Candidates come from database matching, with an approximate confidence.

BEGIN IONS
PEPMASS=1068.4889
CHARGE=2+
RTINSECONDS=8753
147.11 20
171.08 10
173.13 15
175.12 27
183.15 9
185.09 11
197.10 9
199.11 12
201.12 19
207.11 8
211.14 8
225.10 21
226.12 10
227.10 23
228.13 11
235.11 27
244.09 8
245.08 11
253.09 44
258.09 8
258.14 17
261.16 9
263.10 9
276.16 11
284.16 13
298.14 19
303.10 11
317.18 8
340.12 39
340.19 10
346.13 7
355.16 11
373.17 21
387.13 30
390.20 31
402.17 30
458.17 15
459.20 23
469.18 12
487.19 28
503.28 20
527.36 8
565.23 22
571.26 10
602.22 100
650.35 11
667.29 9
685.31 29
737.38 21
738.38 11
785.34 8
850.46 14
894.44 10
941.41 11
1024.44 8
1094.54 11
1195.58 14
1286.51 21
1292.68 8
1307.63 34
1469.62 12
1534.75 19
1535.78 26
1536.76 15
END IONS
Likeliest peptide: DFSHDPELTEDISFLNEK (very high, 99%)
Modifications: none; Elemental formula: C94H138N22O35; Precursor mass error: -2.9 ppm; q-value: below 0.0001; Order taken from the database: D1-F2, S3-H4, P6-L8, E10-D11
Fragment ions: 147.11 -> y1; 235.11 -> a2; 258.14 -> y2-H2O; 263.10 -> b2; 276.16 -> y2; 340.12 -> int. SHD; 340.19 -> int. PEL; 346.13 -> int. TED; 373.17 -> y3-NH3; 390.20 -> y3; 469.18 -> b4-H2O; 487.19 -> b4; 503.28 -> y4; 602.22 -> b5; 650.35 -> y5; 685.31 -> int. PELTED; 737.38 -> y6; 850.46 -> y7; 941.41 -> b8; 1024.44 -> b9-H2O; 1094.54 -> y9; 1195.58 -> y10; 1286.51 -> b11; 1534.75 -> y13

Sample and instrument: The sample was sourced from Schistosoma mansoni. Protease: trypsin.